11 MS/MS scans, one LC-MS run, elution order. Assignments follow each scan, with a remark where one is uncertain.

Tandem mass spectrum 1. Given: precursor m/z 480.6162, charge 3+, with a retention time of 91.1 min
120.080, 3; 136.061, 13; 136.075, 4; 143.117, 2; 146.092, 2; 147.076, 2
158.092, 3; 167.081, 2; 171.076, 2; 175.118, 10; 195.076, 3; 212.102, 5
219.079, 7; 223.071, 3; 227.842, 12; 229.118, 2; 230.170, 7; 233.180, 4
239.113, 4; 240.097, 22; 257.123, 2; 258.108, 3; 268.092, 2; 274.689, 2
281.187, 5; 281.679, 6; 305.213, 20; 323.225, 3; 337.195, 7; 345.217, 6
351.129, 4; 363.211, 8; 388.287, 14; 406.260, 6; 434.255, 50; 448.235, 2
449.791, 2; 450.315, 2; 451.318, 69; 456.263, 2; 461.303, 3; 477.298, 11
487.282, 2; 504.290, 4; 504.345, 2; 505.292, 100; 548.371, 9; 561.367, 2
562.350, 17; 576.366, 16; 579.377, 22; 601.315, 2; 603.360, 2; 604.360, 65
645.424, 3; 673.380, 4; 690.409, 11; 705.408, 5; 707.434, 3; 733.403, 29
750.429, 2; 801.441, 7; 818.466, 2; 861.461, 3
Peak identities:
229.118  int VE
240.097  int EQ-H2O
257.123  int QQ
258.108  int EQ
281.679  y2-NH3(2+)
305.213  cleaved tag
406.260  a1
434.255  b1
451.318  y1
477.298  a2
487.282  b2-H2O
505.292  b2
561.367  y2-H2O
562.350  y2-NH3
576.366  a3
579.377  y2
604.360  b3
690.409  y3-NH3
705.408  a4
707.434  y3
733.403  b4
818.466  y4-H2O
861.461  b5
Candidate: [+304.2071]-EAVEQQK[+304.2071] 99%

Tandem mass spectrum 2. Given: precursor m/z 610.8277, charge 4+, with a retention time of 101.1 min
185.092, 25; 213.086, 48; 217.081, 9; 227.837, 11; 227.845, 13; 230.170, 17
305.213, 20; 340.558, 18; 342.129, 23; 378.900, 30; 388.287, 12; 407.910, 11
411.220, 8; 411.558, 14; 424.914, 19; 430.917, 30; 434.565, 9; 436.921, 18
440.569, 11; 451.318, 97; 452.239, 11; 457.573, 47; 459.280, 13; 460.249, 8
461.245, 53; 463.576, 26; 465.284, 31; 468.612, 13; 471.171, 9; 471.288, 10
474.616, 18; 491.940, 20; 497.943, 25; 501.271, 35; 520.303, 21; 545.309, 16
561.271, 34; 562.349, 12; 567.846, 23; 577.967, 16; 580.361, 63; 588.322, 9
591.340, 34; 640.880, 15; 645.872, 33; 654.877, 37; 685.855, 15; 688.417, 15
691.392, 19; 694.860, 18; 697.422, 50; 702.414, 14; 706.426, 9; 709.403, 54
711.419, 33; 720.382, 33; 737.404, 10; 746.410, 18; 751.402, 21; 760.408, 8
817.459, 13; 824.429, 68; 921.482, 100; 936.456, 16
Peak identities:
185.092  int PD-CO
213.086  int PD
305.213  cleaved tag
342.129  int PDE
411.558  b5(3+)
440.569  b6(3+)
451.318  y1
452.239  y5-H2O(2+)
461.245  y5(2+)
471.171  int PDEE
562.349  y2-H2O
567.846  b5-H3PO4(2+)
577.967  b10(3+)
580.361  y2
654.877  b7-H3PO4(2+)
691.392  y3-H2O
694.860  b7-H2O(2+)
709.403  y3
711.419  b8-H3PO4(2+)
751.402  b8-H2O(2+)
760.408  b8(2+)
817.459  b10-H3PO4(2+)
824.429  y4
921.482  y5
Candidate: [+304.2071]-RK[+304.2071]GS[+79.9663]DSSIPDEEK[+304.2071] 75%; [+304.2071]-RK[+304.2071]GSDS[+79.9663]SIPDEEK[+304.2071] 10%; [+304.2071]-RK[+304.2071]GSDSS[+79.9663]IPDEEK[+304.2071] 10%

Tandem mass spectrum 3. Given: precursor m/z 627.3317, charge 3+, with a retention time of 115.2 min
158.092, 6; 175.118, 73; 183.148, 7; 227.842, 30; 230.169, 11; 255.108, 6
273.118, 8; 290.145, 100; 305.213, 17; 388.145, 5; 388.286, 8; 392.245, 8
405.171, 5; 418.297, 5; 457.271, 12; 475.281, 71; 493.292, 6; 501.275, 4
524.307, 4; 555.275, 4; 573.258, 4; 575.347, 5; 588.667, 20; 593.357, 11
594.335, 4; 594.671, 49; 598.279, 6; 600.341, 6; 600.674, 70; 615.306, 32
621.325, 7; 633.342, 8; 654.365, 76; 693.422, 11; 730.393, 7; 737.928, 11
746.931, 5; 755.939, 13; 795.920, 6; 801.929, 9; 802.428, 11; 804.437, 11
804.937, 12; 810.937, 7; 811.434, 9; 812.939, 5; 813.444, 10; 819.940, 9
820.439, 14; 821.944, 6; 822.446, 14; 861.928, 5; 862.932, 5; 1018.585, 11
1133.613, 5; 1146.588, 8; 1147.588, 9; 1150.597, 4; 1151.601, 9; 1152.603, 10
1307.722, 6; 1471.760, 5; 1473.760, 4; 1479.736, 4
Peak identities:
158.092  y1-NH3
175.118  y1
273.118  y2-NH3
290.145  y2
305.213  cleaved tag
388.145  y3-NH3
392.245  b1
405.171  y3
475.281  b2-H3PO4
524.307  y6(2+)
573.258  b2
594.671  precursor-H3PO4(3+)
598.279  y5-NH3
615.306  y5
621.325  precursor-H2O(3+)
633.342  b5(2+)
654.365  y8(2+)
693.422  int PYK[+304.2071]
746.931  b8-H3PO4(2+)
795.920  b8(2+)
1018.585  int PYK[+304.2071]PID
1307.722  y8
Candidate: [+304.2071]-ST[+79.9663]PYK[+304.2071]PIDDR 98%

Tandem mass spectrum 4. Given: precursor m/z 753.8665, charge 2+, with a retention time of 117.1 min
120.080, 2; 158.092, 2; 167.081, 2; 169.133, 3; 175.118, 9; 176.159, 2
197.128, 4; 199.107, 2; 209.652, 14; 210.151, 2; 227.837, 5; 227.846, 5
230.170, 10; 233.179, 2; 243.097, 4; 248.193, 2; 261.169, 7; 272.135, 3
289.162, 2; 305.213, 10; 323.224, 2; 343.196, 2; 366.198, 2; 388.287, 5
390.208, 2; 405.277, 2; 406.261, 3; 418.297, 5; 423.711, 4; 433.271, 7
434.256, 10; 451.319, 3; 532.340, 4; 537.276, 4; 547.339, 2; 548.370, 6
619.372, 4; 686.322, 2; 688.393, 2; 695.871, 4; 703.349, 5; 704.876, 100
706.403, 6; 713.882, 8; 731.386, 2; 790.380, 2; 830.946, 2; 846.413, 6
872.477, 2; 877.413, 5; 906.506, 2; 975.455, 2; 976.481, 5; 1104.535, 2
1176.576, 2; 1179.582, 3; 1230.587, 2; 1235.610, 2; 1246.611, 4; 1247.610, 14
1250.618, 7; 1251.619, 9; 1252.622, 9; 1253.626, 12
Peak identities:
120.080  Imm-F
158.092  y1-NH3
175.118  y1
272.135  y2-NH3
289.162  y2
305.213  cleaved tag
390.208  y3
405.277  a1
433.271  b1
532.340  b2
537.276  y4
619.372  b3
688.393  b4-H2O
703.349  y6-H3PO4
704.876  precursor-H3PO4(2+)
706.403  b4
790.380  y7-H3PO4
872.477  b6-H3PO4
877.413  y8-H3PO4
976.481  y9-H3PO4
Candidate: [+304.2071]-QVSSPS[+79.9663]FTNR 95%; [+304.2071]-QVSS[+79.9663]PSFTNR 5%

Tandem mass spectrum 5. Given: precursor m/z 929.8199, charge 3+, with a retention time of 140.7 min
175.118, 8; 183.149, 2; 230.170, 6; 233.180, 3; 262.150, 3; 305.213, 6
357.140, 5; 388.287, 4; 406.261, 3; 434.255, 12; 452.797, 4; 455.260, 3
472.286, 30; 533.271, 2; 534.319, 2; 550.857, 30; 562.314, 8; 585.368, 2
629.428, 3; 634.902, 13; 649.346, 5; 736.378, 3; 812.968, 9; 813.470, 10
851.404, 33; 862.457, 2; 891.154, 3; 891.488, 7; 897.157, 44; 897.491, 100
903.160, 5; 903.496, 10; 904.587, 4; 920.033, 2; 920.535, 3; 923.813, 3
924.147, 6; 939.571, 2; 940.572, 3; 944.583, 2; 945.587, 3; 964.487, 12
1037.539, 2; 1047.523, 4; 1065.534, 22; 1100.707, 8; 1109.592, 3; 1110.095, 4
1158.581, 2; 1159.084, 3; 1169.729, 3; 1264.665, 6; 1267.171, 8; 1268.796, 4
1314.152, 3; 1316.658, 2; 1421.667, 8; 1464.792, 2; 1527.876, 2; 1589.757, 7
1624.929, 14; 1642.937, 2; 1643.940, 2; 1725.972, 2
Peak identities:
175.118  y1
262.150  y2
305.213  cleaved tag
357.140  int PSGD
406.261  a1
434.255  b1
452.797  y5(2+)
455.260  y4-NH3
472.286  y4
534.319  a2
550.857  y7(2+)
562.314  b2
585.368  y8-H3PO4(2+)
629.428  int PVK[+304.2071]
634.902  y9-H3PO4(2+)
649.346  b3
736.378  b4
812.968  y13-H3PO4(2+)
813.470  y13-H3PO4(2+) iso1
851.404  b5
897.157  precursor-H3PO4(3+)
897.491  precursor-H3PO4(3+) iso1
904.587  y5
920.033  y15-H3PO4(2+)
920.535  y15-H3PO4(2+) iso1
923.813  precursor-H2O(3+)
924.147  precursor-NH3(3+)
964.487  b6
1037.539  a7
1047.523  b7-H2O
1065.534  b7
1100.707  y7
1109.592  b16-H3PO4(2+)
1110.095  b16-H3PO4(2+) iso1
1158.581  b16(2+)
1159.084  b16(2+) iso1
1169.729  y8-H3PO4
1268.796  y9-H3PO4
1421.667  b11
1527.876  y12-H3PO4
1589.757  b13-H3PO4
1624.929  y13-H3PO4
1725.972  y14-H3PO4
Candidate: [+304.2071]-EQSSDLTPSGDVS[+79.9663]PVK[+304.2071]PLSR 99%

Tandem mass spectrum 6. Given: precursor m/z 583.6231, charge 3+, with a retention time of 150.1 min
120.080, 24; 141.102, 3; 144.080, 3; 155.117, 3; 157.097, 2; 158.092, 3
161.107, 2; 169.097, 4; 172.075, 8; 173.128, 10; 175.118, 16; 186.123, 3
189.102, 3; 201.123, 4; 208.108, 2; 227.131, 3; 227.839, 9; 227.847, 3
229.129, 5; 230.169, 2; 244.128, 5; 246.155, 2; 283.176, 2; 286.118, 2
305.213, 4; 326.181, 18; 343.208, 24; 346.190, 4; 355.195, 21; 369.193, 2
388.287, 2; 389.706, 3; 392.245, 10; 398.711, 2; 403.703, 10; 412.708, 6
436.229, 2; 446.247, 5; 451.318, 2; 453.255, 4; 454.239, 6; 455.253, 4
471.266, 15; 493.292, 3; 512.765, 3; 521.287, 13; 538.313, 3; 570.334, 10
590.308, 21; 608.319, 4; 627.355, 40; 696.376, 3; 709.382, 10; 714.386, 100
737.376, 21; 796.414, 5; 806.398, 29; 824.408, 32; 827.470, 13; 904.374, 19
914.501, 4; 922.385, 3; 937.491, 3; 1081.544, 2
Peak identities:
120.080  Imm-F
141.102  int PA-CO
157.097  int GV
158.092  y1-NH3
169.097  int PA
173.128  int SI-CO
175.118  y1
201.123  int SI
229.129  y2-NH3
244.128  int SGV
246.155  y2
305.213  cleaved tag
326.181  y3-NH3
343.208  y3
392.245  b1
453.255  y4-H2O
454.239  y4-NH3
471.266  y4
493.292  a2
521.287  b2
570.334  y5
590.308  b3-H3PO4
627.355  y6
696.376  y7-H2O
714.386  y7
737.376  b4-H3PO4
824.408  b5-H3PO4
827.470  y8
904.374  b5-H2O
914.501  y9
922.385  b5
937.491  b6-H3PO4
1081.544  b8-H3PO4
Candidate: [+304.2071]-SES[+79.9663]FSISGVQPAR 99%

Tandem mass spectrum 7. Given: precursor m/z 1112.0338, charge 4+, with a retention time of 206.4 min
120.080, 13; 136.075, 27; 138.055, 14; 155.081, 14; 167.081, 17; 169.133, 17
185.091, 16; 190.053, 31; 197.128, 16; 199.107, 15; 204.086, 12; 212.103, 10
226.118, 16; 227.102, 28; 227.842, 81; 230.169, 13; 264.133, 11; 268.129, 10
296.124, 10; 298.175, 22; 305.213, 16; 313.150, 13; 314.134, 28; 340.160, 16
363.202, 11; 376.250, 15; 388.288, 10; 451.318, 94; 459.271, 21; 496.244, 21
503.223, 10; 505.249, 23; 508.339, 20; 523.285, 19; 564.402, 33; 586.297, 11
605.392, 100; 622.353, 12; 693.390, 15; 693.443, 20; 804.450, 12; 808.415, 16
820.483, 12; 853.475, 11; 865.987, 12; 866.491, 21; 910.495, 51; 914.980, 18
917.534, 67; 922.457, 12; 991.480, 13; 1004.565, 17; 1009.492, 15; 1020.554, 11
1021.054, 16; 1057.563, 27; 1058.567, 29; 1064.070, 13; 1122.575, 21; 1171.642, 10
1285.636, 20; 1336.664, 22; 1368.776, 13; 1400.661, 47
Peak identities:
136.075  Imm-Y
155.081  int PG
167.081  int PS-H2O
169.133  int PV-CO
185.091  int PS
197.128  int PV
199.107  int TP
212.103  int PGG
227.102  int PE
298.175  int PVT
305.213  cleaved tag
313.150  int PGGT
376.250  b1
451.318  y1
459.271  y7(2+)
508.339  y2
523.285  b2
605.392  y3
622.353  b3
693.390  b4
808.415  b5
820.483  y6
865.987  y16-H3PO4(2+)
866.491  y16-H3PO4(2+) iso1
914.980  y16(2+)
917.534  y7
922.457  b6
991.480  b7-H2O
1004.565  y8
1009.492  b7
1122.575  b8
1285.636  b9
1336.664  b10-CH4SO
1368.776  y12
1400.661  b10
Candidate: [+304.2071]-AM[+15.9949]VADNSLYDPES[+79.9663]PVTPSTPGSPPVS[+79.9663]PGPLSPGGTPGK[+304.2071] 25%; [+304.2071]-AM[+15.9949]VADNSLYDPESPVTPSTPGS[+79.9663]PPVS[+79.9663]PGPLSPGGTPGK[+304.2071] 20%; [+304.2071]-AM[+15.9949]VADNSLYDPESPVT[+79.9663]PSTPGSPPVS[+79.9663]PGPLSPGGTPGK[+304.2071] 10%; [+304.2071]-AM[+15.9949]VADNSLYDPESPVTPST[+79.9663]PGSPPVS[+79.9663]PGPLSPGGTPGK[+304.2071] 10%

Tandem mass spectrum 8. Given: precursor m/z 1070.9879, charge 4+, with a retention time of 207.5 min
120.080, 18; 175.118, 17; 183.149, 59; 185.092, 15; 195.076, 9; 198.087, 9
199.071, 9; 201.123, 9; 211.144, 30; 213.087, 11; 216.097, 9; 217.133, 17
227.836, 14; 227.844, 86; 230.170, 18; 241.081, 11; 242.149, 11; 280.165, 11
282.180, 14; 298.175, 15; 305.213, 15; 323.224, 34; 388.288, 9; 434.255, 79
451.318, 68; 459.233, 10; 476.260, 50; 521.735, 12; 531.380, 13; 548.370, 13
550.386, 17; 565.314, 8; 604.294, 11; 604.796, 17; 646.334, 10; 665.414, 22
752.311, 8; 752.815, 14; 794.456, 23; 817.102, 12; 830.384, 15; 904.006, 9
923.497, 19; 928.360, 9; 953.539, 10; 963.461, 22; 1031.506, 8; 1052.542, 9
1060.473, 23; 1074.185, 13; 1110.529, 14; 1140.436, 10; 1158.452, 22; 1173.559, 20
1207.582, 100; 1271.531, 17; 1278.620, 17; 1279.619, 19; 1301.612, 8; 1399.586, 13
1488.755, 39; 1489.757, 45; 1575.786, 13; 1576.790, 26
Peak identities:
120.080  Imm-F
175.118  y1
183.149  int PI-CO
185.092  int SP
198.087  int SQ-H2O
201.123  int IS
211.144  int PI
213.087  int PD
216.097  int SQ
242.149  int LQ
280.165  int SPI-H2O
282.180  int PLA
298.175  int SPI
305.213  cleaved tag
434.255  b1
459.233  y4-NH3
476.260  y4
604.294  y11(2+)
604.796  y11(2+) iso1
646.334  b3
830.384  b5-H3PO4
928.360  b5
963.461  y9
1060.473  b7-H3PO4
1110.529  y10
1140.436  b7-H2O
1158.452  b7
1173.559  b8-H3PO4
1207.582  y11
1271.531  b8
1278.620  y12
1279.619  y12 iso1
1301.612  b9-H3PO4
1399.586  b9
1488.755  y14
1489.757  y14 iso1
1575.786  y15
Candidate: [+304.2071]-EPDS[+79.9663]DTELQM[+15.9949]EGSPISSSSSQLSPLAPFGTNSQPGFR 90%

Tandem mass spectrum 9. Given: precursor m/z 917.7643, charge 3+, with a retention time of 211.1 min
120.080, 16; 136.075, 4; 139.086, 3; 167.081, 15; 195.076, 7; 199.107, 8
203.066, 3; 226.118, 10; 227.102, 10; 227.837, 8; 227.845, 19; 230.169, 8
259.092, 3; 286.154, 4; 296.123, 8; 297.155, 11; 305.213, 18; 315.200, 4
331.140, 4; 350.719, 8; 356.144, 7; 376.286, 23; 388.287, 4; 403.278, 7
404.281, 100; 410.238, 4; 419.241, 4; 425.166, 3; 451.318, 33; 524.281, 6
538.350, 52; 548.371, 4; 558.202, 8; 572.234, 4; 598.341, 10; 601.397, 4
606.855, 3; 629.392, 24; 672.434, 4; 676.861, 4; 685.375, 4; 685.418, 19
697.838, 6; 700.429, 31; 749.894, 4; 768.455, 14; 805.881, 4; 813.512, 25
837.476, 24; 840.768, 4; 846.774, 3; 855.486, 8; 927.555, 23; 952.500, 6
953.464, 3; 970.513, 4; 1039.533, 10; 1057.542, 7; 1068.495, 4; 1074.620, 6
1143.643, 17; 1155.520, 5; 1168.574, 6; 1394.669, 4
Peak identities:
120.080  Imm-F
199.107  int PE-CO
203.066  int SD
226.118  int PQ
227.102  int PE
259.092  int EE
297.155  int PQA
305.213  cleaved tag
356.144  int PEE
376.286  a1
404.281  b1
410.238  int PQAL
451.318  y1
524.281  int PQALN
538.350  y2
558.202  int PEESD
601.397  a3
629.392  b3
672.434  a4
685.418  y3
700.429  b4
768.455  y4-H3PO4
813.512  b5
855.486  y5-H3PO4
927.555  b6
953.464  y5
970.513  y6-H3PO4
1057.542  y7-H3PO4
1068.495  y6
1074.620  b7
1143.643  b8-H3PO4
1155.520  y7
Candidate: [+304.2071]-VPQALNFS[+79.9663]PEESDST[+79.9663]FSK[+304.2071] 80%; [+304.2071]-VPQALNFS[+79.9663]PEESDS[+79.9663]TFSK[+304.2071] 20%

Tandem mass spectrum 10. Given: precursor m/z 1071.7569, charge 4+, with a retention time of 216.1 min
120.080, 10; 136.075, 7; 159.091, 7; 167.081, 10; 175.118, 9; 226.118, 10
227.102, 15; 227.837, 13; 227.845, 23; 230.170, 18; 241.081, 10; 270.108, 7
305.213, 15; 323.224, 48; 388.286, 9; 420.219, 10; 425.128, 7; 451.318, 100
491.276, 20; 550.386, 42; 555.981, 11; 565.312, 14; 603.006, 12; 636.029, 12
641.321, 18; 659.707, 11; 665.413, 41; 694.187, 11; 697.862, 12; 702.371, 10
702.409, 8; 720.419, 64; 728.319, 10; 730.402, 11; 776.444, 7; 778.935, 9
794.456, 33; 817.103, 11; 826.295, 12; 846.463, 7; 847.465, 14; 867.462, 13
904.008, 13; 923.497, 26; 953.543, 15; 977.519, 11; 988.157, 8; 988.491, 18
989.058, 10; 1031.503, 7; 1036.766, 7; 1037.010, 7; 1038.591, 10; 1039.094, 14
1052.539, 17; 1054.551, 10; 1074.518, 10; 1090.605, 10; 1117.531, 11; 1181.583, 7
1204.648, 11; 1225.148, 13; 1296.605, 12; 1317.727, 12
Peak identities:
159.091  Imm-W
226.118  int PGA
270.108  int PGD
305.213  cleaved tag
420.219  b5(2+)
451.318  y1
491.276  b2
641.321  b9(2+)
697.862  b10(2+)
702.371  b4
702.409  y4-H2O
720.419  y4
Candidate: [+304.2071]-ADPNHLVDDLLT[+79.9663]PC[+57.0215]SPGDPGAIEM[+15.9949]TWM[+15.9949]DVPGDK[+304.2071] 30%; [+304.2071]-ADPNHLVDDLLTPC[+57.0215]S[+79.9663]PGDPGAIEM[+15.9949]TWM[+15.9949]DVPGDK[+304.2071] 25%

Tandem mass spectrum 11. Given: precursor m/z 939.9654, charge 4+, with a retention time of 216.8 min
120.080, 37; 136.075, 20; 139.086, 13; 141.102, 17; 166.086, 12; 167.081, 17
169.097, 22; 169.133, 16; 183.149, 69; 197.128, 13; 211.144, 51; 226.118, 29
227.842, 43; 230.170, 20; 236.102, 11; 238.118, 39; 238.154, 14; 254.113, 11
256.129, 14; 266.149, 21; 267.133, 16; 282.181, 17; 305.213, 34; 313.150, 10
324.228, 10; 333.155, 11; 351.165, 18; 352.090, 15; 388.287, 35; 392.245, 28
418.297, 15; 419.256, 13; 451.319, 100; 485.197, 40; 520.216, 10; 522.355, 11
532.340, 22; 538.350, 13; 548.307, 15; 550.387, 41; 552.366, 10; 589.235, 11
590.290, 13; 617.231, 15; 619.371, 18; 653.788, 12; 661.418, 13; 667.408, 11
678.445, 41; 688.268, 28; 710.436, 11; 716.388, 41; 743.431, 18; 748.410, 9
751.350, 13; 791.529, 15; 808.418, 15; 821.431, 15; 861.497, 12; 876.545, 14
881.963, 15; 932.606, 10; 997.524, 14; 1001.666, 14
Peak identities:
305.213  cleaved tag
313.150  int PQS
324.228  int PLL
419.256  b1
451.319  y1
485.197  int PQSGD
532.340  b2
550.387  y2
619.371  b3
661.418  y3-NH3
678.445  y3
743.431  y11(2+)
791.529  y4
821.431  b5
1001.666  y6
Candidate: [+304.2071]-NISSDDS[+79.9663]EDGLDDSNPLLPQSGDPLIQVK[+304.2071] 75%; [+304.2071]-NISS[+79.9663]DDSEDGLDDSNPLLPQSGDPLIQVK[+304.2071] 10%

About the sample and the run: Taxonomy: Homo sapiens. Sample conditions: method: TMTpro 18-plex, Orbitrap HCD MS2. Proteins were cut into peptides with trypsin. Peptide fragmentation: HCD.